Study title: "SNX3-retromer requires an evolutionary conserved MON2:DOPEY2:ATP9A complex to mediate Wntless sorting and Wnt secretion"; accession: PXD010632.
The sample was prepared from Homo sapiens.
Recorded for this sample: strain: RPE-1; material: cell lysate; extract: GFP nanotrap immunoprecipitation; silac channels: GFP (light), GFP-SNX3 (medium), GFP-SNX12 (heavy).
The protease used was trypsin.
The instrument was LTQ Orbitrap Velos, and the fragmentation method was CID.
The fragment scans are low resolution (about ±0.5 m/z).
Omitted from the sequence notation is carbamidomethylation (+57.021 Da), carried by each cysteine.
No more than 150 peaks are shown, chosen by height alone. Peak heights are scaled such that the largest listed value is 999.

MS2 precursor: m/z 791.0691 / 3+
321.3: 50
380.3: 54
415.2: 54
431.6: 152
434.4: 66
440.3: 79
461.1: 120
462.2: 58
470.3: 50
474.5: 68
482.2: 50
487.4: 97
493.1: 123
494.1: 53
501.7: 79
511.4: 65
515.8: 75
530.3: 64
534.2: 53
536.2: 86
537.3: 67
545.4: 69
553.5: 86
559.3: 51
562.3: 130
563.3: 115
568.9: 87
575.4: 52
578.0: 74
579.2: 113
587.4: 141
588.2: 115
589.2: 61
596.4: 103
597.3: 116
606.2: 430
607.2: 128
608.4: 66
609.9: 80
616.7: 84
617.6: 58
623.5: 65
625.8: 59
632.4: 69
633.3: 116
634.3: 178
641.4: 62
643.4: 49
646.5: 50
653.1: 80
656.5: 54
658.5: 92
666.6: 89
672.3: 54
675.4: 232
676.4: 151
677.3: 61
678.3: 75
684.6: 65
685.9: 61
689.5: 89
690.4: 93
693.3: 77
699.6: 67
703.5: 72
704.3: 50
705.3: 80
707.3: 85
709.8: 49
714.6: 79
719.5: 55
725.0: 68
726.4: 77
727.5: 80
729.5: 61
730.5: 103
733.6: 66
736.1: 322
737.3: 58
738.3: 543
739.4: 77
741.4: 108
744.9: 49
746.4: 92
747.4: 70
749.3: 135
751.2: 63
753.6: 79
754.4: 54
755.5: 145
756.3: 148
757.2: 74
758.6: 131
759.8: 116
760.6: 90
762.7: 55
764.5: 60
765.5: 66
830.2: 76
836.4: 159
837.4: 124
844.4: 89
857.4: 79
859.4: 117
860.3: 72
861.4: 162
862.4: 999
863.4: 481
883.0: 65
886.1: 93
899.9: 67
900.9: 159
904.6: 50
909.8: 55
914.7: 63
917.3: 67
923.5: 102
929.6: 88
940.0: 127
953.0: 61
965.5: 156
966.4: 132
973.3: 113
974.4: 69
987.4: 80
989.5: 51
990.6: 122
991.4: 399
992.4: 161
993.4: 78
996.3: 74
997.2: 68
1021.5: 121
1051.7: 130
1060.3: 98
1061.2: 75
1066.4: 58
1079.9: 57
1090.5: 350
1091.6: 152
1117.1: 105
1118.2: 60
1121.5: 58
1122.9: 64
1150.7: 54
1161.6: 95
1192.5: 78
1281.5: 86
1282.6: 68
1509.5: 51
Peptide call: HNQIITEETGSAVEPSDEIK[Label:13C(6)15N(2)]R[Label:13C(6)15N(4)], probability 0.99
Mods: a heavy SILAC label on K20 and a heavy SILAC label on R21
Molecular formula: C86[13C]12H161N23[15N]6O38
Precursor mass error: +3.1 ppm
Backbone bonds with an ion: 13 of 20
Protein match: DENN domain-containing protein 4C (DENND4C, Q5VZ89)
Position in protein: 1591-1611
Species: Homo sapiens
Residues the ladder does not order: H1-I4, P15-S16, E18-R21
Fragment annotation:
y4 563.3
y5 678.3
y7 862.4
y7 2+ 431.6
y8 991.4
y9 1090.5
y10 1161.6
y17 2+ 940.0
b4 493.1
b5 606.2
b6 707.3
b7 836.4
b8 965.5
b9 1066.4
b10 2+ 562.3
b12 1281.5
b14 2+ 755.5
y7-H2O 844.4
b11-H2O 1192.5
b14-H2O 2+ 746.4
b4 13C 494.1
b5 13C 607.2
y7 13C 863.4
y8 13C 992.4
y9 13C 1091.6
b12 13C 1282.6